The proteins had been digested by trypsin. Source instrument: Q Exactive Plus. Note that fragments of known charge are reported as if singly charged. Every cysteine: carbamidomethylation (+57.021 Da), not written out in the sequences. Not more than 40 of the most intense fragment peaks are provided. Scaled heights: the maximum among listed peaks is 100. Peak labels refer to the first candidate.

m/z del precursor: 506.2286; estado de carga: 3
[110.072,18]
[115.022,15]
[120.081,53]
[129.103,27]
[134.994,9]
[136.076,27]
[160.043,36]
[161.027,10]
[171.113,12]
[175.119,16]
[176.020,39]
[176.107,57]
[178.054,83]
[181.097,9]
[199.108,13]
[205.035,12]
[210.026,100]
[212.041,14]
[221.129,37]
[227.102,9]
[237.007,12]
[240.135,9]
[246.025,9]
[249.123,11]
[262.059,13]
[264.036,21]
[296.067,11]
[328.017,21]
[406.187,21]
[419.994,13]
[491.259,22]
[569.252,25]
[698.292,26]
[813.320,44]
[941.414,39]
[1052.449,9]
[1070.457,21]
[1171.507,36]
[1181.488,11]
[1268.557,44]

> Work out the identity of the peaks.
y1 175.119, y3 406.187, y4 569.252, y5 698.292, y6 813.320, y7 941.414, y8 1070.457, y9 1171.507, y10 1268.557, b2 249.123, y8-H2O 1052.449, a2 221.129, internal-TP-CO 171.113, internal-TP-H2O 181.097, internal-TP 199.108, Imm-F 120.081, Imm-Y 136.076

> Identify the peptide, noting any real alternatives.
FTPTEKDEYACR
Match confidence: 99%

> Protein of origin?
Beta-2-microglobulin (B2M, P61769), residues 90 to 101.

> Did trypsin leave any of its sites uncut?
The sequence shows 1: after K6.